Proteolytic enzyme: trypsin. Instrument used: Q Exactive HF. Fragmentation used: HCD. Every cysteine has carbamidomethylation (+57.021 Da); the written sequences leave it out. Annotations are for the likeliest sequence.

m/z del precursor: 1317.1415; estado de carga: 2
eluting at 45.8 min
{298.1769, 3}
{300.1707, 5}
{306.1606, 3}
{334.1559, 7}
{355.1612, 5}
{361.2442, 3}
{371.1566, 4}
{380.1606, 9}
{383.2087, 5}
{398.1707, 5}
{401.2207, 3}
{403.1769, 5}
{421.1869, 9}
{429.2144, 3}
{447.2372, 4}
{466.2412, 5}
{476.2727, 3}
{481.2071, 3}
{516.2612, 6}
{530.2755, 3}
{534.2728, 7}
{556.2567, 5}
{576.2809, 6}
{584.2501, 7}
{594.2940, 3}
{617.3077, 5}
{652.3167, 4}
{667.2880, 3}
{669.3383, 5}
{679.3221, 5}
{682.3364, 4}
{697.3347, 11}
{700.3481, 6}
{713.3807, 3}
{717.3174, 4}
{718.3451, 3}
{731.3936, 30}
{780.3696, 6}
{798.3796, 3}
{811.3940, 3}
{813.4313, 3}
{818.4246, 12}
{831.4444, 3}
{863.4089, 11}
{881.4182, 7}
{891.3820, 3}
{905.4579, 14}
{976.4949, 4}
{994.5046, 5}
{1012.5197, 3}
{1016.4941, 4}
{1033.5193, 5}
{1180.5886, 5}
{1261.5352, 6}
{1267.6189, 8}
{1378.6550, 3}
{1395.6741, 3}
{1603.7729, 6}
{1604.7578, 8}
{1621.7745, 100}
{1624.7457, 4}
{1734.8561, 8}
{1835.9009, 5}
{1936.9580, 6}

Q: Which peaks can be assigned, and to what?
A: 300.1707 [internal-WL], 306.1606 [internal-FW-CO], 334.1559 [internal-FW], 355.1612 [internal-PEQ], 361.2442 [y3], 371.1566 [internal-PSAD], 380.1606 [b3-H2O], 383.2087 [internal-WLT-H2O], 398.1707 [b3], 401.2207 [internal-WLT], 403.1769 [internal-SFW-H2O], 421.1869 [internal-SFW], 447.2372 [internal-FWL], 476.2727 [y4], 534.2728 [internal-SFWL], 556.2567 [a4], 584.2501 [b4], 617.3077 [y6-NH3], 669.3383 [a5], 679.3221 [b5-H2O], 697.3347 [b5], 713.3807 [y7-H2O], 717.3174 [internal-PEQSFQ], 731.3936 [y7], 780.3696 [b6-H2O], 798.3796 [b6], 811.3940 [y15^2], 818.4246 [y8], 881.4182 [b7-H2O], 905.4579 [y9], 994.5046 [b8-H2O], 1012.5197 [b8], 1016.4941 [y10-NH3], 1033.5193 [y10], 1180.5886 [y11], 1267.6189 [y12], 1378.6550 [y13-NH3], 1395.6741 [y13], 1603.7729 [y15-H2O], 1604.7578 [y15-NH3], 1621.7745 [y15], 1734.8561 [y16], 1835.9009 [y17], 1936.9580 [y18]

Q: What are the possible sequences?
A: {"YSFWLTTIPEQSFQSSPSADTLK": 0.99}

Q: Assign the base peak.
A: Ion: y15. m/z: 1621.7745. Corresponds to the last 15 residues (PEQSFQSSPSADTLK), charge 1+.

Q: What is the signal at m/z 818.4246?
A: The signal at m/z 818.4246 corresponds to y8, namely the last 8 residues (SPSADTLK), charge 1+.